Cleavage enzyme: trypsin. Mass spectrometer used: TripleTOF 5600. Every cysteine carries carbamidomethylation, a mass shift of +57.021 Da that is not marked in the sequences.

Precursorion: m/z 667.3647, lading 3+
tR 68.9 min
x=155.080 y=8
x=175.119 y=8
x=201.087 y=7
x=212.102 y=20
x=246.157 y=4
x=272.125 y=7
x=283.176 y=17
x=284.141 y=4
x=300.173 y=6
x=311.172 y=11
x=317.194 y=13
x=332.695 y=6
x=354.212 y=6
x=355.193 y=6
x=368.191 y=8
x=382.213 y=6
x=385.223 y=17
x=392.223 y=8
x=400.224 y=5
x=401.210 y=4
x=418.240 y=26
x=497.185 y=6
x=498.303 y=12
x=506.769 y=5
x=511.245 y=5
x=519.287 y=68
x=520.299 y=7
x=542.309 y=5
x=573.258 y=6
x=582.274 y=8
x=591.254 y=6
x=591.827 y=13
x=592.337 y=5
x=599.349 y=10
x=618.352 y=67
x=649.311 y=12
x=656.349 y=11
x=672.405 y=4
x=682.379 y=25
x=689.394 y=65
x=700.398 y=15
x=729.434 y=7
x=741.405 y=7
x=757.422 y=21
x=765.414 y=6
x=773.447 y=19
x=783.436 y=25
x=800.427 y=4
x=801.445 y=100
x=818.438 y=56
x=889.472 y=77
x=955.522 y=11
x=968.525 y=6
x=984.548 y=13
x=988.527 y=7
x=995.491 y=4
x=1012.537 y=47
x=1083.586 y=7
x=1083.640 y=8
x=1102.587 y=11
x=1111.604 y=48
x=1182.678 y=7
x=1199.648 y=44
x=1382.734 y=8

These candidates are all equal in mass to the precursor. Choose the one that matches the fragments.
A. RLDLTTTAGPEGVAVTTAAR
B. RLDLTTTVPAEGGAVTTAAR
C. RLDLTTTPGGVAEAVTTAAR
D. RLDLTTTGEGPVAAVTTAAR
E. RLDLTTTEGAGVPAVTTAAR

C, namely RLDLTTTPGGVAEAVTTAAR.

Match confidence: very strong, 99%
What each peak is: 155.08: internal-PG; 175.12: y_1; 201.09: internal-AE; 212.10: internal-PGG; 246.16: y_2; 272.13: internal-AEA; 311.17: internal-PGGV; 317.19: y_3; 368.19: b_3-NH3; 385.22: b_3; 392.22: b_7-H2O++; 400.22: y_4-H2O; 401.21: y_4-NH3; 418.24: y_4; 498.30: b_4; 506.77: b_10++; 519.29: y_5; 591.83: b_12++; 599.35: b_5; 618.35: y_6; 656.35: b_13++; 672.41: a_6; 682.38: b_6-H2O; 689.39: y_7; 700.40: b_6; 741.41: b_15++; 773.45: a_7; 783.44: b_7-H2O; 800.43: y_8-H2O; 801.45: b_7; 818.44: y_8; 889.47: y_9; 955.52: b_9; 984.55: a_10; 1012.54: b_10; 1102.59: y_12; 1111.60: b_11; 1199.65: y_13; 1382.73: b_14